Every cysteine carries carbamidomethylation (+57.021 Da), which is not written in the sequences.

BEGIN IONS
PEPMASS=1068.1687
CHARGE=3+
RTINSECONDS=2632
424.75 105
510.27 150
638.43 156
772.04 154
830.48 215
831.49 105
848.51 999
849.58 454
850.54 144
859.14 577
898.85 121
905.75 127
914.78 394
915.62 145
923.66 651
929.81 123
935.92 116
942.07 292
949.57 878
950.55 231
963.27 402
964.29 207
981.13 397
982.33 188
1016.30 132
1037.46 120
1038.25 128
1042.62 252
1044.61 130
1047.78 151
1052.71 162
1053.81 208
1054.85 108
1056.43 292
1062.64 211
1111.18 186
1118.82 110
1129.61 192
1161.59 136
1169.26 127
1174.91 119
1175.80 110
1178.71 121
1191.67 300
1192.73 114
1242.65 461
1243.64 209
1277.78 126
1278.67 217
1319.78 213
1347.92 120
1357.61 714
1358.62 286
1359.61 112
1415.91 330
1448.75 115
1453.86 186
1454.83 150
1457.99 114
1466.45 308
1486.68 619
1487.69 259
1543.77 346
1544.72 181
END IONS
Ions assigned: 510.27 (y4), 638.43 (y5), 848.51 (y7), 424.75 (y7²⁺), 949.57 (y8), 1062.64 (y9), 1191.67 (y10), 1319.78 (y11), 1448.75 (y12), 859.14 (y15²⁺), 923.66 (y16²⁺), 981.13 (y17²⁺), 1037.46 (y18²⁺), 1111.18 (y19²⁺), 1161.59 (y20²⁺), 1347.92 (y23²⁺), 1129.61 (b9), 1242.65 (b10), 1357.61 (b11), 1486.68 (b12), 1543.77 (b13), 1415.91 (b24²⁺), 1466.45 (b25²⁺), 1044.61 (y9-H2O), 1169.26 (b20-H2O²⁺), 830.48 (y14²⁺ or y7-H2O), 849.58 (y7 13C), 950.55 (y8 13C), 1192.73 (y10 13C), 1243.64 (b10 13C), 1358.62 (b11 13C), 1487.69 (b12 13C), 1544.72 (b13 13C)
Proposed peptide: YSEERESTFLDEGPNEQEITPLQHTPR
How sure: 99%
Other candidates: none found
Modifications: none | Calculated mass: 3201.4851 Da | Intensity explained: 66% | Bond coverage: 18 of 26 | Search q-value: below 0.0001 | From protein: Microtubule-associated protein 1A (Map1a, Q9QYR6) | Neutral mass: 3201.484 Da

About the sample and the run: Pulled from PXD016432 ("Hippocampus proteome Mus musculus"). The biological material was derived from Mus musculus. Digested with trypsin. Instrument = Orbitrap Fusion ETD; fragmentation = CID. Fragment masses are of low resolution, good to about 0.5 m/z.